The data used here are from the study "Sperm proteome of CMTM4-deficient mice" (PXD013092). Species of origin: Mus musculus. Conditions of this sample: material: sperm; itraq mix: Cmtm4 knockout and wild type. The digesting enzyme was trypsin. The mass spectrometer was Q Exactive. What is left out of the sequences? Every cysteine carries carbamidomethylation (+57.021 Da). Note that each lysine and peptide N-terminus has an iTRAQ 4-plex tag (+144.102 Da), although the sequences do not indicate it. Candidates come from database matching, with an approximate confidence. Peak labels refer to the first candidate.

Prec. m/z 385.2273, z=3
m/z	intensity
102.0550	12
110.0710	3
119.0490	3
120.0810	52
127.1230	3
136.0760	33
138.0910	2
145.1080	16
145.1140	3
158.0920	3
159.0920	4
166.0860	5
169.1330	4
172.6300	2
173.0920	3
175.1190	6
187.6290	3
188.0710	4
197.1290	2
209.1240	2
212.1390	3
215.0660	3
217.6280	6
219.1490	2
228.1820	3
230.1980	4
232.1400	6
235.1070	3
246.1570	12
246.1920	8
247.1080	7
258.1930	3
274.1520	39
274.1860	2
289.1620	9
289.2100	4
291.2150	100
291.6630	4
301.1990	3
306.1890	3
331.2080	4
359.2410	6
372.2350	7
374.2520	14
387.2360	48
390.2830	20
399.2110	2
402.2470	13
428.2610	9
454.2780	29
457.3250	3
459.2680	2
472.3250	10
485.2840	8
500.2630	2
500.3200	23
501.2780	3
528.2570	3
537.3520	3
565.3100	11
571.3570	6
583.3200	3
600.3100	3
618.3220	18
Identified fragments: {"y1": 291.2150, "y2": 454.2780, "y3": 583.3200, "b1": 274.1520, "b2": 387.2360, "b3": 500.3200, "b4": 571.3570, "y1-NH3": 274.1860, "y3-H2O": 565.3100, "a1": 246.1570, "a2": 359.2410, "a3": 472.3250, "immonium E": 102.0550, "immonium Y": 136.0760, "whole tag": 145.1080}
Assignment: ELLAEYK, probability 98%
Mods: only the fixed ones
Formula: C48[13C]6H88N10[15N]2O15
Calculated monoisotopic mass: 1152.6634 Da
Explained intensity: 55%
Cleavages seen: 6 of 6
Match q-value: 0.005
Species: Mus musculus
Residues whose order the peaks leave open: none